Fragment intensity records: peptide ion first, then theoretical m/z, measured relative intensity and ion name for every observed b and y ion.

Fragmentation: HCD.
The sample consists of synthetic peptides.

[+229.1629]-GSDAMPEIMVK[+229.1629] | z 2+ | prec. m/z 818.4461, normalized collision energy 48
287.192 8 (b1); 374.224 6 (b2); 376.276 17 (y1); 475.344 6 (y2); 489.251 100 (b3); 560.288 32 (b4)
606.385 4 (y3); 691.328 13 (b5); 719.469 1 (y4); 788.381 1 (b6); 917.424 5 (b7)

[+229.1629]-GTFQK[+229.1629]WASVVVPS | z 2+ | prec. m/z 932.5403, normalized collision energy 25
203.103 5 (y2); 302.171 1 (y3); 639.374 2 (b7(2+)); 682.890 2 (b8(2+)); 732.424 10 (b9(2+)); 781.958 34 (b10(2+))
831.493 100 (b11(2+))

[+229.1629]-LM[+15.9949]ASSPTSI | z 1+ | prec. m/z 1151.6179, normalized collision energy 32
219.134 4 (y2); 320.182 4 (y3); 343.254 79 (b1); 417.234 44 (y4); 490.290 51 (b2); 504.266 12 (y5)
561.327 42 (b3); 648.359 67 (b4); 662.336 2 (y7); 735.391 100 (b5); 809.371 2 (y8); 933.491 14 (b7)
1020.523 11 (b8)